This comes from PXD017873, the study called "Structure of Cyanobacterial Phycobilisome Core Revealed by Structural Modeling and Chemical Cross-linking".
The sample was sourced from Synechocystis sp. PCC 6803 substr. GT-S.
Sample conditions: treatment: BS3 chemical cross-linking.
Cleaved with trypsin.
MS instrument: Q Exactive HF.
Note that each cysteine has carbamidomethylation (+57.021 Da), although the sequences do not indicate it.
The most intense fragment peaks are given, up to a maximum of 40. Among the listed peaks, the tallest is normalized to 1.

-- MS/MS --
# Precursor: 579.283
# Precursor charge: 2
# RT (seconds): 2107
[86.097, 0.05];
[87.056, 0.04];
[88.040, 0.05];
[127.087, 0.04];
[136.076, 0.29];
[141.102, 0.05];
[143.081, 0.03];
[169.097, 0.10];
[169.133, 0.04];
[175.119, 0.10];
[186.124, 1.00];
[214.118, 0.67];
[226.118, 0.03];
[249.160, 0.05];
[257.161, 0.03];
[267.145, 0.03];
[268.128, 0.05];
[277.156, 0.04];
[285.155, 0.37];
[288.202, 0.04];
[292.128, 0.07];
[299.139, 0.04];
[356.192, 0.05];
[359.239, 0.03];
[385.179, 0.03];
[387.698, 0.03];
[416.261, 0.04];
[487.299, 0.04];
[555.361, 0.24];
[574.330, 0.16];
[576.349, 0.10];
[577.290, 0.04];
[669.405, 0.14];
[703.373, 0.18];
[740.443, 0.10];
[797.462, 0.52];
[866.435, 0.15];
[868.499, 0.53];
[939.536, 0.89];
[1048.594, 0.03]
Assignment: AGYYESAGALR
Confidence: secure, 99%
PTMs: none
Bond coverage: 8 of 10
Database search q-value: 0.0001
Organism: Synechocystis sp.
Observed mass: 1156.551 Da
Stretches of unproven order: A1-Y3
Peak identities: 86.097 is imm(L/I), 136.076 is imm(Y), 175.119 is y1, 288.202 is y2, 292.128 is b3, 359.239 is y3, 416.261 is y4, 487.299 is y5, 574.330 is y6, 703.373 is y7, 866.435 is y8